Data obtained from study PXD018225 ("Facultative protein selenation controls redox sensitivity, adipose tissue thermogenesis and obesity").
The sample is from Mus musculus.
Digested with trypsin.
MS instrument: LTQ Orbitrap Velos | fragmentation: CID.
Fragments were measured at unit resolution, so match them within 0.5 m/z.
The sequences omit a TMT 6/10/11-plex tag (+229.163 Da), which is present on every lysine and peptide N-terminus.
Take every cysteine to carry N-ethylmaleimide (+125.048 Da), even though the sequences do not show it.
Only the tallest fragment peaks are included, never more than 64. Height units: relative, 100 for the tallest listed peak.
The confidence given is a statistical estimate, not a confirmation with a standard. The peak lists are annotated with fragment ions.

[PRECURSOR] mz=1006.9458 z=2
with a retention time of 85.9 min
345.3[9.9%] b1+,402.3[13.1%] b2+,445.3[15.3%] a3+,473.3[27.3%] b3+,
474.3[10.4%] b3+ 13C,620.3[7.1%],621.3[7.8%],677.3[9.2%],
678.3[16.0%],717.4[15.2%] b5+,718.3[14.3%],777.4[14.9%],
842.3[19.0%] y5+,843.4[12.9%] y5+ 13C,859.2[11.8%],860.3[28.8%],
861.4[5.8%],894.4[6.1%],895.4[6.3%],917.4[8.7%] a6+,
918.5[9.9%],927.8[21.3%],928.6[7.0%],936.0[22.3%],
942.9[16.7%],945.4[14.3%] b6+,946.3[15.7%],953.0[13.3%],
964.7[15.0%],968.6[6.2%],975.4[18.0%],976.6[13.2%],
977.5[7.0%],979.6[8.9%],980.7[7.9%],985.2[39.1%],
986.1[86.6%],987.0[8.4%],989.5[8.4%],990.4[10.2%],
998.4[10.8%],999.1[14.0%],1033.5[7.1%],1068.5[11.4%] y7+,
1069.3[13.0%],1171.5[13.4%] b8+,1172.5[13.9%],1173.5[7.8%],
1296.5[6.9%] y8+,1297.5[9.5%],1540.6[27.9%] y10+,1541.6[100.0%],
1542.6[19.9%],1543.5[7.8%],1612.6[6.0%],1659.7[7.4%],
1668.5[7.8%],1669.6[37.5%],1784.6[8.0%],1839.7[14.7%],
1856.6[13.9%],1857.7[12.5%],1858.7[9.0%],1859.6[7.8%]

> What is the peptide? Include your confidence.
DGAPFCPECYFER [firm, 99%]

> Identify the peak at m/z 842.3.
That peak, m/z 842.3, is y5+: the last 5 residues (CYFER), charge 1+.